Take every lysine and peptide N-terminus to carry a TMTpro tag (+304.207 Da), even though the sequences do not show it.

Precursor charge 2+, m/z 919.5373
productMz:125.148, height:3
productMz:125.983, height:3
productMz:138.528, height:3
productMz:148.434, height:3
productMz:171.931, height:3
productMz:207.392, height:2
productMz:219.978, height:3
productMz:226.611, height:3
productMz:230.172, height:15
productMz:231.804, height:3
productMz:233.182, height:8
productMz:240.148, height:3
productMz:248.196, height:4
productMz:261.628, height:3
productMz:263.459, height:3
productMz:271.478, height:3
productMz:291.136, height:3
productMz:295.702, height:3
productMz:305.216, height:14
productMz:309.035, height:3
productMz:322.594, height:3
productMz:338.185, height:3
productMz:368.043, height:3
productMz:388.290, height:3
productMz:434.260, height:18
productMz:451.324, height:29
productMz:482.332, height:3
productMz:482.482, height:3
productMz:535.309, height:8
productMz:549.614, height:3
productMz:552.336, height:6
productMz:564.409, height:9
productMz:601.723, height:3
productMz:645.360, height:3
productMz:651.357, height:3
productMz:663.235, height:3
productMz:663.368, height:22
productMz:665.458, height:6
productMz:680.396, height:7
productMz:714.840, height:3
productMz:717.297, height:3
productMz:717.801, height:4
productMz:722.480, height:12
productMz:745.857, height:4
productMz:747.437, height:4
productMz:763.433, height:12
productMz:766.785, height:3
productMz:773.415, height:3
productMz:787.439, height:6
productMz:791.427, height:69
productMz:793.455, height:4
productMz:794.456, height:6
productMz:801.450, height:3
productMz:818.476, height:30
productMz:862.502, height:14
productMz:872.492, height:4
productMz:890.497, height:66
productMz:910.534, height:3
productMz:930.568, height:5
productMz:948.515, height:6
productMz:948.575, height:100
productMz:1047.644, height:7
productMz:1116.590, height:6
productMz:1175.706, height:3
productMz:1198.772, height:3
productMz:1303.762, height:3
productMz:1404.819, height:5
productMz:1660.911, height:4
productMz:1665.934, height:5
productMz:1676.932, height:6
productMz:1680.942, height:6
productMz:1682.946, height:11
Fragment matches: 451.324 [y1 +K], 564.409 [y2 +L], 665.458 [y3 +T], 722.480 [y4 +G], 948.575 [y6 +PE], 1047.644 [y7 +V], 1175.706 [y8 +Q], 1303.762 [y9 +Q], 1404.819 [y10 +T], 434.260 [b1 +E], 535.309 [b2 +T], 663.368 [b3 +Q], 791.427 [b4 +Q], 890.497 [b5 +V], 1116.590 [b7 +PE], 930.568 [y6-H2O], 645.360 [b3-H2O], 773.415 [b4-H2O], 872.492 [b5-H2O], 763.433 [a4], 862.502 [a5], 910.534 [prec-H2O++], 305.216 [tag ion]
Proposed peptide: ETQQVPEGTLK
Confidence: very high
Modifications: only the fixed ones
Monoisotopic mass: 1837.0442 Da
Precursor mass error: +8.6 ppm
Intensity explained: 65%
Backbone bonds with an ion: 9 of 10
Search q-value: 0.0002
Protein match: Nucleolus and neural progenitor protein (Nepro, Q8R2U2)
Location: 468-478
Organism: Mus musculus

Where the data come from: Species of origin: Mus musculus. Recorded for this sample: run type: fraction series; material: cerebellum; fraction: 54. The sample was digested using trypsin. Fragmentation was carried out by HCD, with Orbitrap Exploris 480 as the instrument.